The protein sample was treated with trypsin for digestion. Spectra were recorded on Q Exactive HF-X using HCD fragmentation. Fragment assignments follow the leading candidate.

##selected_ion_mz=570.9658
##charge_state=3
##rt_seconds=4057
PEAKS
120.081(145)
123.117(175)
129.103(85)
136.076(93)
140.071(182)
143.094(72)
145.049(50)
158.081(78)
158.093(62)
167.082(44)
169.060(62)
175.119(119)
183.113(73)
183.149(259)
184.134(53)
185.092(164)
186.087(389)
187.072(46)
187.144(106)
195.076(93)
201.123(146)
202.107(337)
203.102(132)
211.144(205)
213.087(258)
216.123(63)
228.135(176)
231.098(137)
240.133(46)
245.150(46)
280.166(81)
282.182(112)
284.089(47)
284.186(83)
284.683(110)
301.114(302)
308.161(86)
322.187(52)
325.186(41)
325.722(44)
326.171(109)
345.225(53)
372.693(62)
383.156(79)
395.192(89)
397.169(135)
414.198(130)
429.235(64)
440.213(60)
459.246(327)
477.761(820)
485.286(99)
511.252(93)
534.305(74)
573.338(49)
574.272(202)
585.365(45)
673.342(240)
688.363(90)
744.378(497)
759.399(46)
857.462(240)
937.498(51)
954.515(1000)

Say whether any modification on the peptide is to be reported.
None to report.

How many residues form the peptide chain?
Residues: 15.

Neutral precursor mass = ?
Subtract 1.00728 from the m/z and multiply the result by 3: 1709.876 Da.

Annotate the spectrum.
120.08 = F immonium; 158.09 = y1-NH3; 175.12 = y1; 183.15 = int(IP-CO); 186.09 = int(NA); 187.07 = int(AD); 203.10 = a2; 211.14 = int(IP); 213.09 = b2-H2O; 228.14 = int(LN); 231.10 = b2; 282.18 = int(PLA); 301.11 = int(NAD); 322.19 = y2; 326.17 = b3-H2O; 372.69 = y6^2; 414.20 = int(LNAD); 429.24 = y7^2; 440.21 = b4-H2O; 459.25 = y3; 477.76 = y8^2; 511.25 = b5-H2O; 534.31 = y9^2; 574.27 = y4; 673.34 = y5; 744.38 = y6; 857.46 = y7; 937.50 = y8-NH3; 954.52 = y8

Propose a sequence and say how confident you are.
1. ETLNADIPLAVDHFR (0.99)

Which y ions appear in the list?
y1, y2, y3, y4, y5, y6, y7, y8 and y9.